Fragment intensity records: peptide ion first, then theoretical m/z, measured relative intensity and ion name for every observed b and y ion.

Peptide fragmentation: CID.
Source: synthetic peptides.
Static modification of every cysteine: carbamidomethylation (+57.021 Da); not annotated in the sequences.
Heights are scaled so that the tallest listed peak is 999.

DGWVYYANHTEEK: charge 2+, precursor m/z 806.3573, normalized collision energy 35
m/z=276.155; rel=50; ann=y2
m/z=359.135; rel=370; ann=b3
m/z=405.198; rel=30; ann=y3
m/z=458.203; rel=160; ann=b4
m/z=496.228; rel=30; ann=y8^2
m/z=506.246; rel=130; ann=y4
m/z=577.759; rel=120; ann=y9^2
m/z=604.262; rel=20; ann=b10^2
m/z=621.267; rel=100; ann=b5
m/z=627.293; rel=320; ann=y10^2
m/z=643.305; rel=110; ann=y5
m/z=720.333; rel=70; ann=y11^2
m/z=748.844; rel=470; ann=y12^2
m/z=757.348; rel=260; ann=y6
m/z=784.330; rel=100; ann=b6
m/z=828.385; rel=430; ann=y7
m/z=855.367; rel=50; ann=b7
m/z=969.410; rel=10; ann=b8
m/z=991.448; rel=739; ann=y8
m/z=1106.469; rel=90; ann=b9
m/z=1154.511; rel=999; ann=y9
m/z=1207.517; rel=50; ann=b10
m/z=1253.580; rel=220; ann=y10
m/z=1336.559; rel=150; ann=b11
m/z=1465.602; rel=80; ann=b12

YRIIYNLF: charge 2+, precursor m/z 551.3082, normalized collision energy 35
m/z=166.086; rel=140; ann=y1
m/z=279.170; rel=100; ann=y2
m/z=320.172; rel=40; ann=b2
m/z=393.213; rel=60; ann=y3
m/z=412.227; rel=120; ann=b6^2
m/z=433.256; rel=60; ann=b3
m/z=468.769; rel=999; ann=b7^2
m/z=546.340; rel=20; ann=b4
m/z=556.277; rel=30; ann=y4
m/z=669.361; rel=20; ann=y5
m/z=709.403; rel=150; ann=b5
m/z=782.445; rel=30; ann=y6
m/z=823.446; rel=230; ann=b6
m/z=936.530; rel=689; ann=b7

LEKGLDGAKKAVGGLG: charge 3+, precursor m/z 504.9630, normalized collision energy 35
m/z=189.123; rel=21; ann=y2
m/z=243.134; rel=117; ann=b2
m/z=301.187; rel=11; ann=y7^2
m/z=303.166; rel=21; ann=y4
m/z=328.684; rel=32; ann=b6^2
m/z=357.195; rel=32; ann=b7^2
m/z=365.235; rel=32; ann=y8^2
m/z=371.229; rel=32; ann=b3
m/z=392.714; rel=32; ann=b8^2
m/z=400.753; rel=32; ann=y9^2
m/z=402.235; rel=21; ann=y5
m/z=428.250; rel=42; ann=b4
m/z=429.264; rel=999; ann=y10^2
m/z=456.761; rel=53; ann=b9^2
m/z=473.272; rel=53; ann=y6
m/z=486.777; rel=149; ann=y11^2
m/z=520.809; rel=64; ann=b10^2
m/z=541.334; rel=85; ann=b5
m/z=543.319; rel=53; ann=y12^2
m/z=556.327; rel=85; ann=b11^2
m/z=571.830; rel=829; ann=y13^2
m/z=601.367; rel=96; ann=y7
m/z=605.861; rel=223; ann=b12^2
m/z=634.372; rel=117; ann=b13^2
m/z=635.878; rel=988; ann=y14^2
m/z=656.361; rel=319; ann=b6
m/z=662.883; rel=298; ann=b14^2
m/z=700.399; rel=319; ann=y15^2
m/z=713.383; rel=64; ann=b7
m/z=719.425; rel=64; ann=b15^2
m/z=729.462; rel=21; ann=y8
m/z=784.420; rel=42; ann=b8
m/z=857.520; rel=32; ann=y10

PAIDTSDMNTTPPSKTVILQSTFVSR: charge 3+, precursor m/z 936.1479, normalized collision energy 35
m/z=397.208; rel=70; ann=b4
m/z=498.256; rel=20; ann=b5
m/z=508.288; rel=30; ann=y4
m/z=609.336; rel=50; ann=y5
m/z=696.367; rel=150; ann=y6
m/z=700.315; rel=60; ann=b7
m/z=733.422; rel=20; ann=y13^2
m/z=781.949; rel=30; ann=y14^2
m/z=824.426; rel=170; ann=y7
m/z=829.391; rel=40; ann=b16^2
m/z=830.475; rel=999; ann=y15^2
m/z=831.355; rel=260; ann=b8
m/z=878.925; rel=70; ann=b17^2
m/z=880.999; rel=90; ann=y16^2
m/z=945.398; rel=20; ann=b9
m/z=988.544; rel=100; ann=y18^2
m/z=992.009; rel=30; ann=b19^2
m/z=1046.446; rel=40; ann=b10
m/z=1050.594; rel=240; ann=y9
m/z=1054.064; rel=170; ann=y19^2
m/z=1056.038; rel=50; ann=b20^2
m/z=1099.554; rel=30; ann=b21^2
m/z=1111.578; rel=140; ann=y20^2
m/z=1147.494; rel=130; ann=b11
m/z=1149.663; rel=90; ann=y10
m/z=1155.094; rel=220; ann=y21^2
m/z=1205.618; rel=270; ann=y22^2
m/z=1223.612; rel=10; ann=b23^2
m/z=1250.710; rel=70; ann=y11
m/z=1263.131; rel=430; ann=y23^2
m/z=1319.673; rel=340; ann=y24^2
m/z=1355.192; rel=90; ann=y25^2
m/z=1562.890; rel=10; ann=y14
m/z=1659.943; rel=40; ann=y15

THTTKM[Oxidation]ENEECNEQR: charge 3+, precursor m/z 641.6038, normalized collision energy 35
m/z=239.114; rel=150; ann=b2
m/z=303.178; rel=90; ann=y2
m/z=340.162; rel=20; ann=b3
m/z=423.195; rel=20; ann=b7^2
m/z=432.220; rel=30; ann=y3
m/z=480.216; rel=10; ann=b8^2
m/z=544.737; rel=30; ann=b9^2
m/z=546.263; rel=50; ann=y4
m/z=569.304; rel=20; ann=b5
m/z=609.259; rel=140; ann=b10^2
m/z=677.754; rel=10; ann=y10^2
m/z=689.274; rel=30; ann=b11^2
m/z=706.294; rel=140; ann=y5
m/z=741.801; rel=30; ann=y11^2
m/z=746.296; rel=10; ann=b12^2
m/z=792.325; rel=210; ann=y12^2
m/z=810.817; rel=130; ann=b13^2
m/z=835.336; rel=190; ann=y6
m/z=842.849; rel=999; ann=y13^2
m/z=845.382; rel=20; ann=b7
m/z=874.846; rel=30; ann=b14^2
m/z=964.379; rel=40; ann=y7
m/z=1078.422; rel=20; ann=y8

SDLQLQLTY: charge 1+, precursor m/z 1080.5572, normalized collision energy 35
m/z=444.209; rel=50; ann=b4
m/z=524.271; rel=70; ann=y4
m/z=557.293; rel=190; ann=b5
m/z=637.356; rel=50; ann=y5
m/z=685.352; rel=260; ann=b6
m/z=765.414; rel=20; ann=y6
m/z=798.436; rel=849; ann=b7
m/z=878.498; rel=20; ann=y7
m/z=899.483; rel=999; ann=b8

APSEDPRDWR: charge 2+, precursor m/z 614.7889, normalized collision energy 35
m/z=361.198; rel=989; ann=y2
m/z=365.193; rel=180; ann=y5^2
m/z=385.172; rel=10; ann=b4
m/z=476.225; rel=20; ann=y3
m/z=487.228; rel=20; ann=y7^2
m/z=500.199; rel=270; ann=b5
m/z=530.744; rel=30; ann=y8^2
m/z=579.270; rel=40; ann=y9^2
m/z=597.251; rel=110; ann=b6
m/z=729.379; rel=360; ann=y5
m/z=868.380; rel=999; ann=b8
m/z=1054.459; rel=10; ann=b9

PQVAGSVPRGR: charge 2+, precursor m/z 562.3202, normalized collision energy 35
m/z=175.119; rel=69; ann=y1
m/z=226.119; rel=999; ann=b2
m/z=232.140; rel=86; ann=y2
m/z=292.685; rel=17; ann=y5^2
m/z=325.187; rel=534; ann=b3
m/z=364.712; rel=34; ann=y7^2
m/z=388.242; rel=69; ann=y3
m/z=396.224; rel=258; ann=b4
m/z=400.230; rel=103; ann=y8^2
m/z=449.764; rel=327; ann=y9^2
m/z=453.246; rel=69; ann=b5
m/z=475.264; rel=34; ann=b10^2
m/z=485.294; rel=396; ann=y4
m/z=513.794; rel=362; ann=y10^2
m/z=540.278; rel=999; ann=b6
m/z=584.363; rel=138; ann=y5
m/z=639.346; rel=69; ann=b7
m/z=671.395; rel=155; ann=y6
m/z=728.416; rel=448; ann=y7
m/z=799.453; rel=448; ann=y8
m/z=892.500; rel=86; ann=b9
m/z=898.522; rel=362; ann=y9
m/z=949.521; rel=190; ann=b10

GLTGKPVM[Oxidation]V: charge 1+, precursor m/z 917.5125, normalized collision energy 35
m/z=265.122; rel=60; ann=y2
m/z=272.160; rel=70; ann=b3
m/z=329.182; rel=90; ann=b4
m/z=364.190; rel=20; ann=y3
m/z=457.277; rel=470; ann=b5
m/z=461.243; rel=999; ann=y4
m/z=554.330; rel=70; ann=b6
m/z=589.338; rel=120; ann=y5
m/z=646.359; rel=400; ann=y6
m/z=653.398; rel=649; ann=b7
m/z=747.407; rel=420; ann=y7
m/z=800.433; rel=410; ann=b8
m/z=860.491; rel=10; ann=y8

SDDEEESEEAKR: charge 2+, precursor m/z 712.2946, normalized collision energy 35
m/z=303.214; rel=40; ann=y2
m/z=318.093; rel=50; ann=b3
m/z=360.188; rel=20; ann=y6^2
m/z=374.251; rel=240; ann=y3
m/z=424.709; rel=20; ann=y7^2
m/z=447.136; rel=40; ann=b4
m/z=489.230; rel=50; ann=y8^2
m/z=503.294; rel=220; ann=y4
m/z=553.752; rel=300; ann=y9^2
m/z=576.178; rel=70; ann=b5
m/z=611.265; rel=999; ann=y10^2
m/z=632.336; rel=160; ann=y5
m/z=668.779; rel=100; ann=y11^2
m/z=719.368; rel=280; ann=y6
m/z=792.253; rel=20; ann=b7
m/z=848.411; rel=470; ann=y7
m/z=921.296; rel=20; ann=b8
m/z=977.453; rel=300; ann=y8
m/z=1050.338; rel=40; ann=b9
m/z=1106.496; rel=50; ann=y9
m/z=1121.375; rel=30; ann=b10
m/z=1221.523; rel=40; ann=y10
m/z=1249.470; rel=20; ann=b11

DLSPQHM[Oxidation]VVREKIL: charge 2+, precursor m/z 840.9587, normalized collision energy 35
m/z=570.832; rel=79; ann=y9^2
m/z=634.861; rel=26; ann=y10^2
m/z=654.822; rel=79; ann=b11^2
m/z=658.425; rel=184; ann=y5
m/z=678.321; rel=158; ann=b6
m/z=683.387; rel=368; ann=y11^2
m/z=718.869; rel=999; ann=b12^2
m/z=726.903; rel=158; ann=y12^2
m/z=757.493; rel=131; ann=y6
m/z=775.411; rel=789; ann=b13^2
m/z=783.445; rel=605; ann=y13^2
m/z=825.356; rel=79; ann=b7
m/z=856.561; rel=79; ann=y7
m/z=924.424; rel=26; ann=b8
m/z=1003.597; rel=53; ann=y8
m/z=1023.493; rel=105; ann=b9
m/z=1140.656; rel=79; ann=y9
m/z=1179.594; rel=53; ann=b10
m/z=1308.636; rel=53; ann=b11